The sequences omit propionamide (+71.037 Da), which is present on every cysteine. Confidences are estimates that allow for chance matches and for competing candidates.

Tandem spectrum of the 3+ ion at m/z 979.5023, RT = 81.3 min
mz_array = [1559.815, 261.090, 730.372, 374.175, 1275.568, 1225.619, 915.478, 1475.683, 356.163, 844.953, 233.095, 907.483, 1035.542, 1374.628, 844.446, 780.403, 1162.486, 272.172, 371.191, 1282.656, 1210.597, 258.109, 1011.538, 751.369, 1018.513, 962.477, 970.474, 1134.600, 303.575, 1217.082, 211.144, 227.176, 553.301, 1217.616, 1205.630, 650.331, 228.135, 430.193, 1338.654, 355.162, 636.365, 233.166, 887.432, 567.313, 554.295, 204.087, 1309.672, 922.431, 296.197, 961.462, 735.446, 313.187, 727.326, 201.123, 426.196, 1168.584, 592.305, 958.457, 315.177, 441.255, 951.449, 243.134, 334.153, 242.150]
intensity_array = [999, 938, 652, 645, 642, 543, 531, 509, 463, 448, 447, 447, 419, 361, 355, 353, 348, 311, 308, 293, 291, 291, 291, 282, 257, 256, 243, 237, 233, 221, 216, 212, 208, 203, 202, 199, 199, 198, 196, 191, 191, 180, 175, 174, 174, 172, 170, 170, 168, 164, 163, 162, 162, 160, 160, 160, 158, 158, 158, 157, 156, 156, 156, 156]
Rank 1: EMLINSDIFWKPQEAVQGDVGSFVVK
Match probability: 90%
Calculated mass: 2935.4790 Da | Error: +2.1 ppm | Intensity explained: 43% | Bonds covered: 12 of 25 | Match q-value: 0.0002 | Precursor neutral mass: 2935.485 Da
Ions assigned: {"a2+": 233.095, "b2+": 261.090, "internal PQE": 355.162, "b3-H2O+": 356.163, "b3+": 374.175, "internal PQEA": 426.196, "internal INSD": 430.193, "y6+": 636.365, "y7+": 735.446, "y15++": 780.403, "y16++": 844.446, "y16++ isotope": 844.953, "y9+": 907.483, "y10-NH3+": 1018.513, "y10+": 1035.542, "y11+": 1134.600, "y21++": 1168.584, "y12+": 1205.630, "y22-NH3++": 1217.082, "y22++": 1225.619, "y15+": 1559.815}

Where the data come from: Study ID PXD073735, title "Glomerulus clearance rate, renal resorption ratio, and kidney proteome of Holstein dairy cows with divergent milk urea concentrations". Source organism: Bos taurus. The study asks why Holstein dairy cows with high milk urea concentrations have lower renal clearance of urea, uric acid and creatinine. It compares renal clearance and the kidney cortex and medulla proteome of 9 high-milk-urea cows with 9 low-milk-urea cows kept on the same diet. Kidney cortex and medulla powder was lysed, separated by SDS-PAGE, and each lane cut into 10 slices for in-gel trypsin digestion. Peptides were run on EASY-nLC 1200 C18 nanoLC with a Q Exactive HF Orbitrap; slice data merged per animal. Experimental condition: strain: German Holstein; material: kidney cortex and medulla; medium: total mixed ration, 15% crude protein. The sample was digested using trypsin. Mass spectrometer: Q Exactive HF.